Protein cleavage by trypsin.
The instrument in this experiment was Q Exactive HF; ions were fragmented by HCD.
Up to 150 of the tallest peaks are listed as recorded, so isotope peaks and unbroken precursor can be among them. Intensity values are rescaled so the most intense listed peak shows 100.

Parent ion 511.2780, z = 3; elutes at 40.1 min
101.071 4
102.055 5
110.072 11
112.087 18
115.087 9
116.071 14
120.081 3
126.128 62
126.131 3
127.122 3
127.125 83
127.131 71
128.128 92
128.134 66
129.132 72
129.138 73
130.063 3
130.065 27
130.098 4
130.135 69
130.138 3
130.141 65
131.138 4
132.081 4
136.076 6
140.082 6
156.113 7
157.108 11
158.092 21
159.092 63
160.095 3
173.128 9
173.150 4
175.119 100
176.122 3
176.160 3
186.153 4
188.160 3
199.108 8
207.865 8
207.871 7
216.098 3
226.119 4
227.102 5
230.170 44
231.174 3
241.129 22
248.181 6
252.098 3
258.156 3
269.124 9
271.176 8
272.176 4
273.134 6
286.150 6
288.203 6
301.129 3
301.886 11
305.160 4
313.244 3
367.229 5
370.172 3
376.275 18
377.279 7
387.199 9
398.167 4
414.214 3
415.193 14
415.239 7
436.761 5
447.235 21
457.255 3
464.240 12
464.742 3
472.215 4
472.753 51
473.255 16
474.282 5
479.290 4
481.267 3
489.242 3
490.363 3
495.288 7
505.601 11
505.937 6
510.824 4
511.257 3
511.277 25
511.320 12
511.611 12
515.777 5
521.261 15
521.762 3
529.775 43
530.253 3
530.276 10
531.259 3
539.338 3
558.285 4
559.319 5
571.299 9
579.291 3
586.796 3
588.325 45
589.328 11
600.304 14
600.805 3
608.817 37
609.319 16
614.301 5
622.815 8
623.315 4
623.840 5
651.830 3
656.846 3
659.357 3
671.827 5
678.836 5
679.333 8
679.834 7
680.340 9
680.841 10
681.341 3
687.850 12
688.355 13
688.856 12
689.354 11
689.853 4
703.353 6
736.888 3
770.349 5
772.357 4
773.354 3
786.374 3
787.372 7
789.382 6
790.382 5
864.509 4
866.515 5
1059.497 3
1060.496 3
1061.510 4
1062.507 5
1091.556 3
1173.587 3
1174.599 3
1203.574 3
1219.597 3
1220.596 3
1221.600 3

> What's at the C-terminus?
It is arginine (R).

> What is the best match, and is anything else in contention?
REEGK(tmt)DNWIR
Confidence in the match: 99%
Alternatives: none

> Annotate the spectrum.
102.055: imm E, 112.087: imm R-NH3, 126.128: reporter ion, 126.131: reporter ion, 127.122: reporter ion, 127.125: reporter ion, 127.131: reporter ion, 128.128: reporter ion, 128.134: reporter ion, 129.132: reporter ion, 129.138: reporter ion, 130.135: reporter ion, 130.138: reporter ion, 130.141: reporter ion, 131.138: reporter ion, 157.108: y1-H2O+, 158.092: y1-NH3+, 159.092: imm W, 160.095: imm W 13C, 175.119: y1+, 176.122: y1+ 13C, 230.170: cleaved tag, 231.174: cleaved tag 13C, 258.156: a2+, 269.124: b2-NH3+, 271.176: y2-NH3+, 273.134: NW-CO internal, 286.150: b2+, 288.203: y2+, 301.129: NW internal, 387.199: a3+, 398.167: b3-NH3+, 414.214: NWI internal, 415.193: b3+, 415.239: b5++, 457.255: y3-NH3+, 464.240: b6-NH3++, 464.742: b6-NH3++ 13C, 472.215: b4+, 472.753: b6++, 473.255: b6++ 13C, 474.282: y3+, 505.601: precursor-NH3+++, 505.937: precursor-NH3+++ 13C, 511.277: precursor+++, 511.611: precursor+++ 13C, 521.261: b7-NH3++, 521.762: b7-NH3++ 13C, 529.775: b7++, 530.276: b7++ 13C, 559.319: y7++, 571.299: y4-NH3+, 588.325: y4+, 589.328: y4+ 13C, 614.301: b8-NH3++, 622.815: b8++, 623.315: b8++ 13C, 623.840: y8++, 659.357: EGK(tmt)D internal, 688.355: y9++, 688.856: y9++ 13C, 689.354: y9++ 13C2, 689.853: y9++ 13C3, 703.353: y5+

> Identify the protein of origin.
Titin (Ttn, A2ASS6), residues 15120 to 15129.